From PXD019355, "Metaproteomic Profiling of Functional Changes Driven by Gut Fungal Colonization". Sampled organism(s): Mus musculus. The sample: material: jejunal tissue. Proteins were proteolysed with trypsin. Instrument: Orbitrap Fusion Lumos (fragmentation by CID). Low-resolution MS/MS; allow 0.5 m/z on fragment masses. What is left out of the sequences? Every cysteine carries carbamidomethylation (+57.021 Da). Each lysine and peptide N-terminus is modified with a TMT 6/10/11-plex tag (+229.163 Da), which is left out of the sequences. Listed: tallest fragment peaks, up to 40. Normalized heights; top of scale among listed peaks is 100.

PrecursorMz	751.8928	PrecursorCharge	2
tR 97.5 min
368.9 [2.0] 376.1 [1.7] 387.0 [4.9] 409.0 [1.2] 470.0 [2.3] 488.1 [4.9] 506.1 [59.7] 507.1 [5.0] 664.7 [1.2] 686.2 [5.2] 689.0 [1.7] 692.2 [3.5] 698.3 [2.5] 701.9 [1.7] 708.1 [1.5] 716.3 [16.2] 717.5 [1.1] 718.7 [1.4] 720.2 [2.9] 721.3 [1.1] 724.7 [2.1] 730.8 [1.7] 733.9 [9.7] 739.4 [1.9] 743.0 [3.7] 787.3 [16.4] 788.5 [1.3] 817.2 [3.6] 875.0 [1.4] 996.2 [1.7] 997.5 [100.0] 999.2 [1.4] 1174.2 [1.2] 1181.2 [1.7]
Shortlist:
1. IEDVTPIPSDST [high]
Modified residues: only the fixed ones; Monoisotopic mass: 1501.7715 Da; Mass error: -0.3 ppm; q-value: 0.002; Protein's organism: Mus musculus; Neutral mass: 1501.771 Da; Peptide ends: one end was not made by the enzyme; Residues whose order the peaks leave open: I1-V4, P6-I7, S9-T12
Identified fragments:
409.0 → y4
488.1 → y5-H2O
506.1 → y5
507.1 → y5 13C
686.2 → b4
698.3 → y7-H2O
716.3 → y7
743.0 → precursor-H2O++
787.3 → b5
817.2 → y8
997.5 → b7